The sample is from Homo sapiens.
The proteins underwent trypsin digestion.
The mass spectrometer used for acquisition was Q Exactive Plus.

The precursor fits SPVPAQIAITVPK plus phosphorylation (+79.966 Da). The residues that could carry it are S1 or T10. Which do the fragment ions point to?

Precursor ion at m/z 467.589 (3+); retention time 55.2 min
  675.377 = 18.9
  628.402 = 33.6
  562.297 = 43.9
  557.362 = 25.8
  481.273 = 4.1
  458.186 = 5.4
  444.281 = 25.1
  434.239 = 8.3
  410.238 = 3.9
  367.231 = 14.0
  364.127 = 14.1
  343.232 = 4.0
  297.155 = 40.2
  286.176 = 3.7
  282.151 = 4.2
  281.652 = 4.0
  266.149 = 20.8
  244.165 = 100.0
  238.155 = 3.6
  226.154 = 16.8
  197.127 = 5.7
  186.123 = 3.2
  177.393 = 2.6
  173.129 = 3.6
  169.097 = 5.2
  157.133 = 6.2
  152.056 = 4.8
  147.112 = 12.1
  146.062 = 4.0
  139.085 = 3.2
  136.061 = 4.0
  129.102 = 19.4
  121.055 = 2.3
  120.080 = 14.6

Looking at y4 at 444.281, y5 at 557.362 and y6 at 628.402, the match is with S1, not with T10. The modification is located at S1, i.e. S[Phospho]PVPAQIAITVPK.

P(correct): 99%
Assignments:
147.112  y1
244.165  y2
343.232  y3
444.281  y4
557.362  y5
628.402  y6
364.127  b3
129.102  y1-H2O
226.154  y2-H2O
266.149  b3-H3PO4
434.239  b5-H3PO4
562.297  b6-H3PO4
675.377  b7-H3PO4
169.097  int PA
197.127  int PV
286.176  int AIT
297.155  int PAQ
410.238  int PAQI
481.273  int PAQIA